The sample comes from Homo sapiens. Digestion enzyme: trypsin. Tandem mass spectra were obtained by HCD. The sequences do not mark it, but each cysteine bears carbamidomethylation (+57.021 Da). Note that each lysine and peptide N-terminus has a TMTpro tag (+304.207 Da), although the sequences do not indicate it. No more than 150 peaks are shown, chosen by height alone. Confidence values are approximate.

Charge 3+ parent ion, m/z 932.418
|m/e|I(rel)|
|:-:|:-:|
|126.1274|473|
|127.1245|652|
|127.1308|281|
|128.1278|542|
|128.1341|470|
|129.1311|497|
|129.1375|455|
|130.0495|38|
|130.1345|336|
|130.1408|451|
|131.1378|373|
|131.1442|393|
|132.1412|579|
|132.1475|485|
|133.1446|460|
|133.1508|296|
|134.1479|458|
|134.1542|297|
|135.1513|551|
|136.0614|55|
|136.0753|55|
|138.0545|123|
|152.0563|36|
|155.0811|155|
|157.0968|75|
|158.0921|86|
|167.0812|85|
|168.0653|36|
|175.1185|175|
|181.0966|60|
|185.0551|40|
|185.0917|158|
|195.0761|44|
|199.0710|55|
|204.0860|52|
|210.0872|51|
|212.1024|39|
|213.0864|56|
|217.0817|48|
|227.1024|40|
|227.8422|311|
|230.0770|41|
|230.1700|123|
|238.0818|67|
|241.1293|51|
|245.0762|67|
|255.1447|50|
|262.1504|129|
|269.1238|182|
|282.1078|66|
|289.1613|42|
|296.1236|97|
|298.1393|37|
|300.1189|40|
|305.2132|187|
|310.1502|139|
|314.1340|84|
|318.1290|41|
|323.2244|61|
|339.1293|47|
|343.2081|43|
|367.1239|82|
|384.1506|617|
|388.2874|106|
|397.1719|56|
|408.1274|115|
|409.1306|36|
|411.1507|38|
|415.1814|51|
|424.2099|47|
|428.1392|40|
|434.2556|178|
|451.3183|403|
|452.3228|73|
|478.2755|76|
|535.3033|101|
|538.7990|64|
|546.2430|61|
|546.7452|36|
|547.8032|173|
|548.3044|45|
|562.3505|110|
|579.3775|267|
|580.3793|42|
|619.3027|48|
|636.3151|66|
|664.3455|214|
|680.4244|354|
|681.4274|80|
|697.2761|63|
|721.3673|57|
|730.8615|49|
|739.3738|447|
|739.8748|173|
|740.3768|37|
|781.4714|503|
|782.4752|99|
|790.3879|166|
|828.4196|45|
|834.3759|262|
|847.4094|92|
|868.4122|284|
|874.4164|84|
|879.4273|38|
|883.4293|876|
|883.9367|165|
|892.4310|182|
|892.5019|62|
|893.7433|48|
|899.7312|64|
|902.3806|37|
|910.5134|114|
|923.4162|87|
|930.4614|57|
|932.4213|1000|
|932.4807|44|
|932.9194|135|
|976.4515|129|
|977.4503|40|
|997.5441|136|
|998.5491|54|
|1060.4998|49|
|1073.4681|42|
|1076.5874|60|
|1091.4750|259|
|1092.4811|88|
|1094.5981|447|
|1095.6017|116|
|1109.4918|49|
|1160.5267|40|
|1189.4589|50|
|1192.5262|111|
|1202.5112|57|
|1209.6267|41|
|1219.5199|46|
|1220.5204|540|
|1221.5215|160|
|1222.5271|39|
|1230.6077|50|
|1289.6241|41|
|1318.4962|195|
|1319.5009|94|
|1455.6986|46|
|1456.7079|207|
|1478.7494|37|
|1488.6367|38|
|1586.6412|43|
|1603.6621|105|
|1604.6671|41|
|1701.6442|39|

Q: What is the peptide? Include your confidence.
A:
* ETEGS(ph)GEDEPGNDPSETTQK - very high, 99%

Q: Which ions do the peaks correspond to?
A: reporter at 126.1274, reporter at 127.1245, reporter at 127.1308, reporter at 128.1278, reporter at 128.1341, reporter at 129.1311, reporter at 129.1375, reporter at 130.1345, reporter at 130.1408, reporter at 131.1378, reporter at 131.1442, reporter at 132.1412, reporter at 132.1475, reporter at 133.1446, reporter at 133.1508, reporter at 134.1479, reporter at 134.1542, reporter at 135.1513, internal PG at 155.0811, internal PS-CO at 157.0968, internal PS-H2O at 167.0812, internal PS at 185.0917, internal SE-H2O at 199.0710, internal DP at 213.0864, internal SE at 217.0817, internal EP at 227.1024, internal ND at 230.0770, internal ED at 245.0762, internal PGN at 269.1238, internal DPS-H2O at 282.1078, internal PSE-H2O at 296.1236, internal DPS at 300.1189, whole tag at 305.2132, internal PSE at 314.1340, internal SET at 318.1290, internal PGND at 384.1506, internal PSET at 415.1814, b1 at 434.2556, y1 at 451.3183, y1 isotope at 452.3228, b2 at 535.3033, y7-H2O++ at 538.7990, y7++ at 547.8032, y7++ isotope at 548.3044, y2-NH3 at 562.3505, y2 at 579.3775, y2 isotope at 580.3793, b3 at 664.3455, y3 at 680.4244, y3 isotope at 681.4274, b4 at 721.3673, y11-NH3++ at 730.8615, y11++ at 739.3738, y11++ isotope at 739.8748, y11++ 2nd isotope at 740.3768, y4 at 781.4714, y4 isotope at 782.4752, b5-H3PO4 at 790.3879, b6-H3PO4 at 847.4094, y5-H2O at 892.5019, y5 at 910.5134, precursor+++ at 932.4213, b7-H3PO4 at 976.4515, b7-H3PO4 isotope at 977.4503, y6 at 997.5441, y6 isotope at 998.5491, y7-H2O at 1076.5874, b8-H3PO4 at 1091.4750, b8-H3PO4 isotope at 1092.4811, y7 at 1094.5981, y7 isotope at 1095.6017, b8 at 1189.4589, y8 at 1209.6267, b9-H3PO4 at 1220.5204, b9-H3PO4 isotope at 1221.5215, b9-H3PO4 2nd isotope at 1222.5271, b9 at 1318.4962, b9 isotope at 1319.5009, b12-H3PO4 at 1488.6367, b13-H3PO4 at 1603.6621, b13-H3PO4 isotope at 1604.6671, b13 at 1701.6442